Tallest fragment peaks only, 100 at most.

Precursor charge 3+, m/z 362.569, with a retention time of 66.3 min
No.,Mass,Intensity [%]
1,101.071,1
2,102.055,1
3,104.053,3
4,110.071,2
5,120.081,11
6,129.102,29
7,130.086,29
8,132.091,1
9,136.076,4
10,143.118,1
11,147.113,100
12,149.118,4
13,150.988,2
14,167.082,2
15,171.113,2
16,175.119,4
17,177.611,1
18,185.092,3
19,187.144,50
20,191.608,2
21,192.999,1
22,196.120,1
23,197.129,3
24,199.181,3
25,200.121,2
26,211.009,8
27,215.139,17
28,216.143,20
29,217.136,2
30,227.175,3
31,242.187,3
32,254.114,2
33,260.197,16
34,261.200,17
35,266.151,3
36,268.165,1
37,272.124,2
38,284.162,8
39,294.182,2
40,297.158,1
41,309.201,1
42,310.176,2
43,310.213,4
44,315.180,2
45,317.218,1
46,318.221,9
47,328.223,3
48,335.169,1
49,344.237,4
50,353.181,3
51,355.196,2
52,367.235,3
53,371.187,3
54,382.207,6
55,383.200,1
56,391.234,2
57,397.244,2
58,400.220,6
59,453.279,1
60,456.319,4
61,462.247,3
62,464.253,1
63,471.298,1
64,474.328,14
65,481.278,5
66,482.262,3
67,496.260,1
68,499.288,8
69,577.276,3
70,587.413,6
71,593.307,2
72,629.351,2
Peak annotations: 147.113 (y1), 260.197 (y2), 474.328 (y4), 587.413 (y5), 400.220 (b4), 499.288 (b5), 129.102 (y1-H2O), 130.086 (y1-NH3), 242.187 (y2-H2O), 456.319 (y4-H2O), 382.207 (b4-H2O), 191.608 (b4-H2O++), 481.278 (b5-H2O), 482.262 (b5-NH3), 167.082 (SP-H2O internal), 185.092 (SP internal), 187.144 (LT-CO internal), 197.129 (LT-H2O internal), 199.181 (LL-CO internal), 215.139 (LT internal), 227.175 (LL internal), 254.114 (SPS-H2O internal), 266.151 (PSV-H2O internal), 272.124 (SPS internal), 284.162 (PSV internal), 310.213 (LLT-H2O internal), 328.223 (LLT internal), 397.244 (PSVL internal)
Possible peptides:
1) KSPSVLLTLK: 0.98
Mods: none; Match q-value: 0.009; Protein: Xaa-Pro dipeptidase (DPMN_175637, A0A9D4IG83); Neutral mass: 1084.685 Da; Stretches of unproven order: K1-S4, L7-T8

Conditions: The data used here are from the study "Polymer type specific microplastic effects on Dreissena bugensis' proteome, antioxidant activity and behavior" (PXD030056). Biological source: Dreissena rostriformis bugensis. The sample: material: digestive gland. Protein cleavage by trypsin. What were the spectra measured on? Q Exactive HF-X.